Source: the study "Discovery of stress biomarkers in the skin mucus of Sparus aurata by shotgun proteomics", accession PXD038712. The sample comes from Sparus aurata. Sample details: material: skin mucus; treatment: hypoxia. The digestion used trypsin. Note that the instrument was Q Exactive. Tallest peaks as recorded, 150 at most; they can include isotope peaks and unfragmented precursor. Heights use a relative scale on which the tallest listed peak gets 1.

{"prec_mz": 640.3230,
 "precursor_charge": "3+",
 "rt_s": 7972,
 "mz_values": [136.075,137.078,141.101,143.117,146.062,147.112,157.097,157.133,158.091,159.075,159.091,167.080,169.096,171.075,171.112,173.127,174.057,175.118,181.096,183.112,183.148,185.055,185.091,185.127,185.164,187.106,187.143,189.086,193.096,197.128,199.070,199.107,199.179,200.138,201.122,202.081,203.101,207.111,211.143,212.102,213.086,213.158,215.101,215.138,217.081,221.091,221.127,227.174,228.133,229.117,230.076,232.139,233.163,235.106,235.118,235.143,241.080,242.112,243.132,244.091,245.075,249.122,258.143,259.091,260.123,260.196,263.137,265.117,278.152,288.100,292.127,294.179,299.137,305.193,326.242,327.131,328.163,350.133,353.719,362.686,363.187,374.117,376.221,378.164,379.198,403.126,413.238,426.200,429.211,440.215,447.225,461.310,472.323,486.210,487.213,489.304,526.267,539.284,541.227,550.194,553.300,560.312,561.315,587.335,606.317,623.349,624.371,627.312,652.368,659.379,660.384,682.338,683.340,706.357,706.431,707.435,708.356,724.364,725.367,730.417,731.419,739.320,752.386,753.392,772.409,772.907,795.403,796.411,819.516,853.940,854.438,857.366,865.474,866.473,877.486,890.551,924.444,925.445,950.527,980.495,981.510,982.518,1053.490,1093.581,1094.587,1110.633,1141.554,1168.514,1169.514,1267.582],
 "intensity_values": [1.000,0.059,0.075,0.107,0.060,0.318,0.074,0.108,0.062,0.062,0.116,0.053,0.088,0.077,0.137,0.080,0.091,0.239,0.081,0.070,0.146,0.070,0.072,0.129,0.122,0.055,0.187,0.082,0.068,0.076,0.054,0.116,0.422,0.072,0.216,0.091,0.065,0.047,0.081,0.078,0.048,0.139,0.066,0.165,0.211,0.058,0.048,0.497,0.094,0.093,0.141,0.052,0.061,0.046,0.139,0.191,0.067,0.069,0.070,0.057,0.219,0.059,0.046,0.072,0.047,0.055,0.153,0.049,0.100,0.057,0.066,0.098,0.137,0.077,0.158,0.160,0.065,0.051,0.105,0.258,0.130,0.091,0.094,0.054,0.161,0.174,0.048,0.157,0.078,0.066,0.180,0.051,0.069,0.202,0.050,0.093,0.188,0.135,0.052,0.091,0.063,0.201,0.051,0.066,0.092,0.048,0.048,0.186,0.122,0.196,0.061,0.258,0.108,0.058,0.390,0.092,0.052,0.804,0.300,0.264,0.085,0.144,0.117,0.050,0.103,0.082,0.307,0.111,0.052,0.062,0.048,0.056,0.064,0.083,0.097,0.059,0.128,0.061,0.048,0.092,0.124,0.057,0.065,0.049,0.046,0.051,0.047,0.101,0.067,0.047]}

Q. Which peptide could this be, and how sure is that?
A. {"ILVYYVDEEAPTFTMK": "very strong, 99%"}

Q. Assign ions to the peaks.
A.
y1: 147.112
y2: 278.152
y3: 379.198
y4: 526.267
y5: 627.312
y6: 724.364
y6^2: 362.686
y7: 795.403
y8: 924.444
y9: 1053.490
y10: 1168.514
y11: 1267.582
b2: 227.174
b3: 326.242
b4: 489.304
b5: 652.368
y3-H2O^2: 181.096
y6-H2O: 706.357
a2: 199.179
a4: 461.310
a5: 624.371
int DEE: 374.117
int LVY: 376.221
int YVD: 378.164
int VYY: 426.200
int LVYY: 539.284
int YYVD: 541.227
immonium Y: 136.075
immonium Y 13C: 137.078
y6^2 13C: 363.187
y6 13C: 725.367
y7 13C: 796.411
y8 13C: 925.445
y10 13C: 1169.514

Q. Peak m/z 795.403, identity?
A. The identity of the m/z 795.403 peak is y7: the last 7 residues (APTFTMK), charge 1+.

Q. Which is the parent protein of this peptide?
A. Epithelial cell adhesion molecule (EPCAM, A0A671V6T6), residues 247 to 262.

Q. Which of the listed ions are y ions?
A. y1, y2, y3, y4, y5, y6, y7, y8, y9, y10 and y11.